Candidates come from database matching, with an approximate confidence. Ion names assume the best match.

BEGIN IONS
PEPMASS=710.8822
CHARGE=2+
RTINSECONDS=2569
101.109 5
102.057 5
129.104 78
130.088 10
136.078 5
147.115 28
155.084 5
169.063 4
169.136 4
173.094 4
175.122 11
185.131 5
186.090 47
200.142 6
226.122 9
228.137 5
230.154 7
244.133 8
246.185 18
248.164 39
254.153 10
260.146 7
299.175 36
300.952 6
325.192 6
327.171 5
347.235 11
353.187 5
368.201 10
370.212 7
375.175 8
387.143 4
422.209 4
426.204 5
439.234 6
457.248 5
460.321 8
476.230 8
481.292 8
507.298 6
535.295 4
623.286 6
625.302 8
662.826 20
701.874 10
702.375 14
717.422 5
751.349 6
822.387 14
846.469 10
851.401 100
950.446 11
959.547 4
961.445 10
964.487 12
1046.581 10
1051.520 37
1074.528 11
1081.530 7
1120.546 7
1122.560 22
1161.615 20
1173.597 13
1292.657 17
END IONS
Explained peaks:
y_1 +K	147.115
y_2 +T	248.164
y_3 +V	347.235
y_4 +L	460.321
y_6 +QE	717.422
y_7 +E	846.469
y_8 +L	959.547
y_9 +S	1046.581
y_10 +D	1161.615
y_11 +M	1292.657
b_2 +KM	260.146
b_3 +D	375.175
b_8	961.445
b_9 +L	1074.528
b_10 +V	1173.597
y_1-H2O	129.104
y_1-NH3	130.088
y_2-H2O	230.154
a_1	101.109
prec-H2O(2+)	701.874
immonium E	102.057
prec-H2O(2+) M+1	702.375
Candidate sequences: {"KMDSLEQELVTK": "99%"}
Modified residues: none; Precursor error: +15.4 ppm; Cleavages seen: 10 of 11; From protein: Lipopolysaccharide assembly protein A domain-containing protein (CKN69_07545, A0A7Z8CY34); Location: 113-124; Organism: Carnobacterium divergens; Measured neutral mass: 1419.750 Da; Residues the ladder does not order: Q7-E8
Another precursor seems to contribute: ATEGLQAQFGEDR, 2+, precursor 711.35. Ions: b_2 173.094, y_1 175.122, y_5 623.286, y_6 751.349, y_7 822.387, y_8 950.446, y_10 1120.546

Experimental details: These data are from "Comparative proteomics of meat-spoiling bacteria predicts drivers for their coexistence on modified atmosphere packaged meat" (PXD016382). The sample: material: bacterial cells; medium: meat simulation medium; time: exponential growth phase. For digestion, trypsin was used. Setup: Q Exactive HF-X, HCD.